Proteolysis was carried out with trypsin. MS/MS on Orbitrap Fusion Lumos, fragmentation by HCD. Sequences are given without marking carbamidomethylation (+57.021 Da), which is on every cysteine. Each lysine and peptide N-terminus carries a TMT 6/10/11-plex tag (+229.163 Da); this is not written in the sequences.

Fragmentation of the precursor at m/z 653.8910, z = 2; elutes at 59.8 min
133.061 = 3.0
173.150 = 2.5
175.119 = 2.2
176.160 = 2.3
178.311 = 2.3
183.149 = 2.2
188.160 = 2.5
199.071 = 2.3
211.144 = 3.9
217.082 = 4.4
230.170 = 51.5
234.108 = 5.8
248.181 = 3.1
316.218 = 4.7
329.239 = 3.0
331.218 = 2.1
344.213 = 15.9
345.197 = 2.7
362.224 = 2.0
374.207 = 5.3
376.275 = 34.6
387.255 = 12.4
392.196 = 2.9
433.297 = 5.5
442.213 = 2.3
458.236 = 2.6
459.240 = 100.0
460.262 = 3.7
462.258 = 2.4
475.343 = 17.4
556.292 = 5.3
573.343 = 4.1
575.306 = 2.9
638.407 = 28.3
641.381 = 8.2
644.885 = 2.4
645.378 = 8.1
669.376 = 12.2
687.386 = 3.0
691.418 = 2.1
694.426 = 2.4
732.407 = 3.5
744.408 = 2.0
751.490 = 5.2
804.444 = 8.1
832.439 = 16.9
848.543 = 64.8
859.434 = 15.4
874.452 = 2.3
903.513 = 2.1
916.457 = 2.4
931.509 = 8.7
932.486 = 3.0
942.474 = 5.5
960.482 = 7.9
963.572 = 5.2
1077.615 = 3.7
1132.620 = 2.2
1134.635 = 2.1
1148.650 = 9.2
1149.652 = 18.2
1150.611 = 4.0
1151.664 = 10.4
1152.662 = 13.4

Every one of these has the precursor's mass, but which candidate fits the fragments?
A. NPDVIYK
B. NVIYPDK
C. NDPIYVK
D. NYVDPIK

C
b and y ions matched to peaks: 6 for A, 4 for B, 12 for C and 4 for D.

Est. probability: 99%
Peak labels:
* 183.149 = int(PI-CO)
* 211.144 = int(PI)
* 230.170 = whole tag
* 316.218 = a1
* 344.213 = b1
* 374.207 = int(PIY)
* 376.275 = y1
* 442.213 = b2-NH3
* 459.240 = b2
* 475.343 = y2
* 556.292 = b3
* 638.407 = y3
* 641.381 = a4
* 644.885 = parent-H2O^2
* 645.378 = parent-NH3^2
* 669.376 = b4
* 751.490 = y4
* 804.444 = a5
* 832.439 = b5
* 848.543 = y5
* 903.513 = a6
* 931.509 = b6
* 963.572 = y6